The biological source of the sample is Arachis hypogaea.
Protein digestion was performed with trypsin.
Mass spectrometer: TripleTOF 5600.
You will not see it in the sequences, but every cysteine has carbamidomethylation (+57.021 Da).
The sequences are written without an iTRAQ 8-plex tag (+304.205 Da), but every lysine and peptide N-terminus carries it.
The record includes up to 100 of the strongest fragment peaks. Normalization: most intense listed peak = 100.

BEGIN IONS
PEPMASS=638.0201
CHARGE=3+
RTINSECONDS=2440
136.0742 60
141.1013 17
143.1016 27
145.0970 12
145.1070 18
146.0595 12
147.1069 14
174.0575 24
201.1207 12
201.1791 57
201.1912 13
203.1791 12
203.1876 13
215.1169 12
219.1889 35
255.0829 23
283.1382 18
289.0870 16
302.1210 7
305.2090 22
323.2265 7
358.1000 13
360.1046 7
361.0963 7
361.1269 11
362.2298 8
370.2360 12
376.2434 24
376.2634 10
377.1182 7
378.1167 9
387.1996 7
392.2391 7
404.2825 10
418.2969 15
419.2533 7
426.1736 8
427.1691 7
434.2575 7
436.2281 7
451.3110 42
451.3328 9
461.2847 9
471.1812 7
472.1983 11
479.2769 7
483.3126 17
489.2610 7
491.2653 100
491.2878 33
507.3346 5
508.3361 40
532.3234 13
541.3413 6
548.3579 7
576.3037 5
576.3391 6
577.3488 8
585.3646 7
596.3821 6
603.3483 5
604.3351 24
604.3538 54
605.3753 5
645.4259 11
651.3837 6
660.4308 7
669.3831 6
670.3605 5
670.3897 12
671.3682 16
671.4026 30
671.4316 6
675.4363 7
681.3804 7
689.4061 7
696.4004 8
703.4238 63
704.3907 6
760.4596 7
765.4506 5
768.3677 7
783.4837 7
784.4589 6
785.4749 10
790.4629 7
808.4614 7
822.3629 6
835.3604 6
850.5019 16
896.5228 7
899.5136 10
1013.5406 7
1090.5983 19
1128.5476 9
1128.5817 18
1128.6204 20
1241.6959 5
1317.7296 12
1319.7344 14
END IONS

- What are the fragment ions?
  451.3110 [y1 +K]; 508.3361 [y2 +G]; 671.4026 [y3 +Y]; 899.5136 [y5 +DI]; 376.2434 [b1 +A]; 491.2653 [b2 +D]; 604.3538 [b3 +I]; 703.4238 [b4 +V]; 850.5019 [b5 +F]; 1013.5406 [b6 +Y]; 1128.5817 [b7 +D]; 1241.6959 [b8 +I]; 136.0742 [Imm-Y]; 305.2090 [cleaved tag]

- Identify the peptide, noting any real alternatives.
  1. ADIVFYDIYGK - 99%

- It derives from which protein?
  Purple acid phosphatase (Ahy_B03g061944, A0A444ZSJ4), residues 320 to 330; it is shared, with other genes numbering 1.